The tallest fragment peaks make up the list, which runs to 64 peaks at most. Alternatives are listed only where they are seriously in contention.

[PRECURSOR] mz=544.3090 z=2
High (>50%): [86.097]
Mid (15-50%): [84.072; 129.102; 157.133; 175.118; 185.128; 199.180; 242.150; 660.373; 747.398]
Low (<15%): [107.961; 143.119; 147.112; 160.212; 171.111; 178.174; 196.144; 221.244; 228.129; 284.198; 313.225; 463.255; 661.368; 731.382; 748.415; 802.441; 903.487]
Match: LAGVSPTTVSR [0.99]
Chemical formula: C46H82N14O16
Monoisotopic mass: 1086.6033 Da
Error: +0.1 ppm
Explained intensity: 64%
Order not fixed by the main ion series: L1-A2, P6-S10
Fragment annotation: 175.118: y1 | 660.373: y6 | 747.398: y7 | 903.487: y9 | 185.128: b2 | 242.150: b3 | 157.133: a2 | 86.097: Imm-L/I

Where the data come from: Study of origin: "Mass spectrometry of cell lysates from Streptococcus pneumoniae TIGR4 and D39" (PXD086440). Organisms in this study: Streptococcus pneumoniae TIGR4 and Streptococcus pneumoniae D39. The protease here was trypsin. Tandem mass spectra were obtained on Q Exactive HF.